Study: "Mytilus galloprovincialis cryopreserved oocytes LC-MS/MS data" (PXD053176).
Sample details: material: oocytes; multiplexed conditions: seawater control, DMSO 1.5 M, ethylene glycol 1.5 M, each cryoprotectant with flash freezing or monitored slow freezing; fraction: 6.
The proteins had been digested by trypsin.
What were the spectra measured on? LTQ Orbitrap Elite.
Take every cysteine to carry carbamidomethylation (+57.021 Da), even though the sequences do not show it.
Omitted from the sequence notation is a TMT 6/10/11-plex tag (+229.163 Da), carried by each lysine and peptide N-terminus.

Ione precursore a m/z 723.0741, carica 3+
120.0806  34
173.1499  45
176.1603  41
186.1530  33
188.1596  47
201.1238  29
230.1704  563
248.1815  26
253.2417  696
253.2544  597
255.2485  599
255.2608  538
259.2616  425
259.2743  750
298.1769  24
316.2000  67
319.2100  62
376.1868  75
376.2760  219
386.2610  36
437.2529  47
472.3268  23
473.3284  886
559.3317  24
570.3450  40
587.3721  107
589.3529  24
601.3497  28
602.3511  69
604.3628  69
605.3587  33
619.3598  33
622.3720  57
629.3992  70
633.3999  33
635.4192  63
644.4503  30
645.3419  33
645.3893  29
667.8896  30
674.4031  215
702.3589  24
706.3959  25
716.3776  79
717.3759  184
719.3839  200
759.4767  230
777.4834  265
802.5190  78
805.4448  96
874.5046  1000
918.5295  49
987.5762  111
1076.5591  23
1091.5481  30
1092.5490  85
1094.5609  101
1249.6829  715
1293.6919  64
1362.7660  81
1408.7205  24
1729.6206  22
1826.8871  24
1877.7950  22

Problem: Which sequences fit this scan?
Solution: {"GKDN[Deamidated]LFDLMSNPK": "confident"}

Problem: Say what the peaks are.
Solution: 120.0806 Imm-F, 230.1704 intact tag, 376.1868 internal N[Deamidated]LF, 376.2760 y1, 473.3284 y2, 570.3450 y3-17, 587.3721 y3, 644.4503 b2, 674.4031 y4, 759.4767 b3, 805.4448 y5, 874.5046 b4, 918.5295 y6, 1249.6829 b7, 1362.7660 b8

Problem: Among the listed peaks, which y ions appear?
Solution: y1, y2, y3, y4, y5 and y6.

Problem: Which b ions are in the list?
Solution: b2, b3, b4, b7 and b8.

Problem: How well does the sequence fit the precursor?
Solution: Using the theoretical m/z of 723.0727, one obtains an error of +1.9 ppm.